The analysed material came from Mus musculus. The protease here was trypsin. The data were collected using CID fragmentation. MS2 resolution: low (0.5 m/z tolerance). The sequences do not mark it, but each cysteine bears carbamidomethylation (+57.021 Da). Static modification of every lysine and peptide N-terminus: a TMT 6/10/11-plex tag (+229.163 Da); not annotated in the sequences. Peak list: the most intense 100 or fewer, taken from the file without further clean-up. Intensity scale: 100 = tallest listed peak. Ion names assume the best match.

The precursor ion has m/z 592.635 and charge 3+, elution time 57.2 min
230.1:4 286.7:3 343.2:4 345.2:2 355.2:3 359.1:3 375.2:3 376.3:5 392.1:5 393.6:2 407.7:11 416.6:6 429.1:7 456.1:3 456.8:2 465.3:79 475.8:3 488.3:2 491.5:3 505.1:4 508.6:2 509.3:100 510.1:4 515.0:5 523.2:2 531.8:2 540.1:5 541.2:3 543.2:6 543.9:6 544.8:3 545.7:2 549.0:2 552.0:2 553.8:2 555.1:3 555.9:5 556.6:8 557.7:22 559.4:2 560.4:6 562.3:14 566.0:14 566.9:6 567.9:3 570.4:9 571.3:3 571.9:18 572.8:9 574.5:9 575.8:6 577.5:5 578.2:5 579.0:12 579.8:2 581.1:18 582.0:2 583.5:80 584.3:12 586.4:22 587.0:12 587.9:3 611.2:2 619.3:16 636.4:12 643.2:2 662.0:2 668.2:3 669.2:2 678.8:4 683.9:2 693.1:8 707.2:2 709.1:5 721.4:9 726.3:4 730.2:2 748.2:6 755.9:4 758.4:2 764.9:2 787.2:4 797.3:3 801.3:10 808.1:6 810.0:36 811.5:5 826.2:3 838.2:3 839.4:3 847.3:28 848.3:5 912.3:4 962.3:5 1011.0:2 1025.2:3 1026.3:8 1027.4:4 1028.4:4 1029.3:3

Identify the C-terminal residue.
Arginine (R)

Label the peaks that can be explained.
392.1  y3 +GCR
619.3  y5 +NL
748.2  y6 +E
847.3  y7 +V
962.3  y8 +D
359.1  b1 +E
407.7  b5(2+)
465.3  b6(2+) +D
636.4  b9(2+) +VEN
693.1  b10(2+) +L
721.4  b11(2+) +G
801.3  b12(2+) +C
570.4  b8-18(2+)
848.3  y7 iso1

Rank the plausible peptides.
1. EGRLEDVENLGCR, 0.99

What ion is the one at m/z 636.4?
m/z 636.4 is due to b9(2+), that is, the first 9 residues (EGRLEDVEN), charge 2+.